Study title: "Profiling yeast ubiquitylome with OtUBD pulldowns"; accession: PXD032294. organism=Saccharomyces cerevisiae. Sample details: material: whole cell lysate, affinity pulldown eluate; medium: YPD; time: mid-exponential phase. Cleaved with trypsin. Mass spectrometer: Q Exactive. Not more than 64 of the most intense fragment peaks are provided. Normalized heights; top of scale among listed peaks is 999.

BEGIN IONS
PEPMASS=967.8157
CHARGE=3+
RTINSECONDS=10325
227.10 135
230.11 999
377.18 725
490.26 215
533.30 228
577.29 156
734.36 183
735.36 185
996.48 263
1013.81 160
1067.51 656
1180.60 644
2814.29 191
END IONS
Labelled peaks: 533.30: y4+, 735.36: y6+ +SD, 996.48: y8+ +NF, 1067.51: y9+ +A, 1180.60: y10+ +L, 230.11: b2+ +TQ, 377.18: b3+ +F, 490.26: b4+ +I, 577.29: b5+ +S, 227.10: int(PE)
Candidate peptides:
1. TQFISPEIENAYNTLLANFSDSWIK [0.90]
Error: +0.7 ppm; Explained intensity: 89%; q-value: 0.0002; Organism: Saccharomyces cerevisiae; Precursor neutral mass: 2900.425 Da; Stretches of unproven order: T1-Q2, P6-L15, N18-F19, S20-D21, S22-K25